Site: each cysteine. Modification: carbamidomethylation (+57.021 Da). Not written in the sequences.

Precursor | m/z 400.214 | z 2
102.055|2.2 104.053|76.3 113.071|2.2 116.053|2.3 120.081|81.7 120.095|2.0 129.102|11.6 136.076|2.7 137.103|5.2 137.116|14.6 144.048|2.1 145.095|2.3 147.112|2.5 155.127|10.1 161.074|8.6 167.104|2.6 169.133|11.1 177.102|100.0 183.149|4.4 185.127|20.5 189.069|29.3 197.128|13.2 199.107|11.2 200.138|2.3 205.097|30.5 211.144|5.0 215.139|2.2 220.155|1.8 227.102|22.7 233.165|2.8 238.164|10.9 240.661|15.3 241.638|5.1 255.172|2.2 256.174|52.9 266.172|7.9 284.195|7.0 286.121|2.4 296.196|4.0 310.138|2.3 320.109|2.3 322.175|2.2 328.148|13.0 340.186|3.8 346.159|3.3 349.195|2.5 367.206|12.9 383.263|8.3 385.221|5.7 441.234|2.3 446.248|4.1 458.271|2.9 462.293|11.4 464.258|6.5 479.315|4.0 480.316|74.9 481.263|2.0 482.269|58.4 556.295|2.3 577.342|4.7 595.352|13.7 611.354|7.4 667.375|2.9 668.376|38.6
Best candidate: MGMPVVR(+10)
P(correct): 99%
Other candidates: none close
Modified residues: a heavy SILAC label on R7 | Formula: C27[13C]6H60N6[15N]4O8S2 | Explained intensity: 33% | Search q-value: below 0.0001 | Observed mass: 798.413 Da
Annotated peaks: 104.053 immonium M, 161.074 a2, 185.127 y1, 189.069 b2, 240.661 y4^2, 284.195 y2, 286.121 internal GMP, 296.196 internal PVV, 320.109 b3, 383.263 y3, 480.316 y4, 611.354 y5, 668.376 y6

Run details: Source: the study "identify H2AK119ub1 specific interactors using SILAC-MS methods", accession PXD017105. Sample source (organism): Homo sapiens. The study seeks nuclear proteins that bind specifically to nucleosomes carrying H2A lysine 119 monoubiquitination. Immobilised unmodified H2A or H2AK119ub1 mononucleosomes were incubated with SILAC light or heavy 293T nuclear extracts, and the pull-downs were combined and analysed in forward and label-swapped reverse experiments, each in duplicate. Sample conditions: strain: HEK293T; material: nuclear extract pull-down; extract: mononucleosome pull-down, in-gel digest; bait: H2AK119ub1 mononucleosome and unmodified H2A mononucleosome mixed. Digestion: trypsin. The measurements used Q Exactive as the mass spectrometer and HCD for fragmentation.